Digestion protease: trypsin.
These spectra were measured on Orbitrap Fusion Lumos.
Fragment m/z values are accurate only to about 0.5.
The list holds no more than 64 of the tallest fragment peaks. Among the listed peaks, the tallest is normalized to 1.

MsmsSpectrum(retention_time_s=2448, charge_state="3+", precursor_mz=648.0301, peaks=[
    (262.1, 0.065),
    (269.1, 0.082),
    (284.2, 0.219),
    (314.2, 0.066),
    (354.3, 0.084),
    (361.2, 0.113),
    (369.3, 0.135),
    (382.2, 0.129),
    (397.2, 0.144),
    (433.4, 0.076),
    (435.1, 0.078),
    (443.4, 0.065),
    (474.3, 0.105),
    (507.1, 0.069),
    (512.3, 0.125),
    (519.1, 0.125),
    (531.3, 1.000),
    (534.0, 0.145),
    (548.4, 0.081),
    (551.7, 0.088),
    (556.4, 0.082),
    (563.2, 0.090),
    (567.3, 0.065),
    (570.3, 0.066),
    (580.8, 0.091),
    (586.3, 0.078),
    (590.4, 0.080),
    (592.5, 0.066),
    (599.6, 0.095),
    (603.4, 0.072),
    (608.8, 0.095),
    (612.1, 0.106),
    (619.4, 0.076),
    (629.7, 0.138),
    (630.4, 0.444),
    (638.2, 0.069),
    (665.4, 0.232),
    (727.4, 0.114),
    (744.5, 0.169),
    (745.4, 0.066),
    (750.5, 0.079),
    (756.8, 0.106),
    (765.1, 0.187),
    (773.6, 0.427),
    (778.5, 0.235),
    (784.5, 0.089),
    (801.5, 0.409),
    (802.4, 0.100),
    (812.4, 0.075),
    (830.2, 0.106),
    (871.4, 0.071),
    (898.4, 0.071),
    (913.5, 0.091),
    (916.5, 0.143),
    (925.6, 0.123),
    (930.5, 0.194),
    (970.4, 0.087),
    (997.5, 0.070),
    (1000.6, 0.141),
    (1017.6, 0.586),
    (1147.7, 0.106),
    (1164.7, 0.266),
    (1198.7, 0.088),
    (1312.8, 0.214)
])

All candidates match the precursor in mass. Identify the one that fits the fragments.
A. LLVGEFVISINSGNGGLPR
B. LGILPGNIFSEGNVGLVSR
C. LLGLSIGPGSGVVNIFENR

B: LGILPGNIFSEGNVGLVSR.

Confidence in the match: 99%
Interpreted peaks: y2 262.1, b3 284.2, y3 361.2, a4 369.3, b4 397.2, y4 474.3, y5 531.3, y6 630.4, b7 665.4, y7-NH3 727.4, y7 744.5, y7 isotope 745.4, a8 750.5, y15^2 773.6, b8 778.5, y8-NH3 784.5, y8 801.5, y8 isotope 802.4, y16^2 830.2, y9-NH3 913.5, b9 925.6, y9 930.5, y10-NH3 1000.6, y10 1017.6, y11 1164.7, b12 1198.7, b13 1312.8